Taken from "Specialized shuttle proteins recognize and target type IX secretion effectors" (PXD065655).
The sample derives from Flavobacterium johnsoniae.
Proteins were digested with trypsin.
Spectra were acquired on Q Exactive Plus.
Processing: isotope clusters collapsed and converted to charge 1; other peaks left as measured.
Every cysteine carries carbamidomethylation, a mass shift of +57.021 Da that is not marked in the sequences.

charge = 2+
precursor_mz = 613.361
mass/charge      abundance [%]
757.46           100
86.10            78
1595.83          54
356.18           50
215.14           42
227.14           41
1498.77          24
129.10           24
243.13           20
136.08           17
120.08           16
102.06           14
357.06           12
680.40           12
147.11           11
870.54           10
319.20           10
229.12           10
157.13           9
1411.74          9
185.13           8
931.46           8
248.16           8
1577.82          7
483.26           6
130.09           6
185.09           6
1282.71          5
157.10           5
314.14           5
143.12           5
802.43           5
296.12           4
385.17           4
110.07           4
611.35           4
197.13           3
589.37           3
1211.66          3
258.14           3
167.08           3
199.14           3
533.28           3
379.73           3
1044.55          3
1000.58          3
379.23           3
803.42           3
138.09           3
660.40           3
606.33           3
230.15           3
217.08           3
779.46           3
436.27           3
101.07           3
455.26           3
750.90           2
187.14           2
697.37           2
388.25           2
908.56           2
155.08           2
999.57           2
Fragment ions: 86.10: imm L/I | 102.06: imm E | 129.10: y1-18 | 130.09: y1-17 | 147.11: y1 | 199.14: a2 | 215.14: internal EI-28 | 227.14: b2 | 229.12: internal VE | 243.13: internal EI | 356.18: b3 | 379.23: y7^2 | 483.26: internal PASNL | 589.37: y5 | 611.35: internal PASNLK | 660.40: y6 | 757.46: y7 | 870.54: y8
First choice: (+27.99)-VVEIPASNLKK
Match confidence: 85%
Next best: something unlisted - 15%
Mods: formylation on the N-terminus; Formula: C55H96N14O17; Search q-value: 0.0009; Protein's organism: Flavobacterium johnsoniae; Observed mass: 1224.707 Da; Order not shown by the fragments: V1-V2, S7-K10